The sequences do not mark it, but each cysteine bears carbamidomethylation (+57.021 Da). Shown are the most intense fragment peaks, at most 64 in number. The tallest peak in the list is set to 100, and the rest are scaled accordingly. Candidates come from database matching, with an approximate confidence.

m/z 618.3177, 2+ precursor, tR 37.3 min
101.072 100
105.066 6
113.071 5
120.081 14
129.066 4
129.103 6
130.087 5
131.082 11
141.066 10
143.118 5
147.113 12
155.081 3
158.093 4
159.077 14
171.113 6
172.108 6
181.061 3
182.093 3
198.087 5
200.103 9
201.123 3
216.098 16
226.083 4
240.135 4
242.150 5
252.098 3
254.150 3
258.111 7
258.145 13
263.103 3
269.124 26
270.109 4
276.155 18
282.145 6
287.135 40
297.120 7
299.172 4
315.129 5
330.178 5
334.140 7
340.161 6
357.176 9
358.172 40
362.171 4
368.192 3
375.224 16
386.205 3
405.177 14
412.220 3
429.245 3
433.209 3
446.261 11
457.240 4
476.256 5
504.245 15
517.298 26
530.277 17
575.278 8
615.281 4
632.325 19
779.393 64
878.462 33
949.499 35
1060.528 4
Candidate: ASQAVFDAAVEK (0.99)
Modifications: none; Molecular formula: C54H86N14O19; Calculated monoisotopic mass: 1234.6194 Da; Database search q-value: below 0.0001; Neutral mass: 1234.621 Da; Order not shown by the fragments: A1-S2
Peak assignments: 101.072: imm Q; 120.081: imm F; 129.103: y1-H2O; 130.087: y1-NH3; 131.082: a2; 141.066: b2-H2O; 143.118: internal AV-CO; 147.113: y1; 159.077: b2; 171.113: internal AV; 172.108: internal QA-CO; 198.087: internal SQ-H2O; 200.103: internal QA; 216.098: internal SQ; 242.150: internal AAV; 258.111: internal DAA; 258.145: y2-H2O; 263.103: internal FD; 269.124: b3-H2O; 270.109: b3-NH3; 276.155: y2; 287.135: b3; 299.172: internal QAV; 330.178: a4; 334.140: internal FDA; 340.161: b4-H2O; 357.176: internal DAAV; 358.172: b4; 362.171: internal VFD; 375.224: y3; 386.205: internal SQAV; 405.177: internal FDAA; 429.245: a5; 433.209: internal AVFD; 446.261: y4; 457.240: b5; 517.298: y5; 530.277: y10-H2O²⁺; 632.325: y6; 779.393: y7; 878.462: y8; 949.499: y9; 1060.528: y10-NH3

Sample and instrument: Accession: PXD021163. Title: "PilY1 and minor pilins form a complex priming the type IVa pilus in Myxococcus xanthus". The sample analysed here came from Myxococcus xanthus DK 1622. Digestion enzyme: trypsin. What were the spectra measured on? Q Exactive.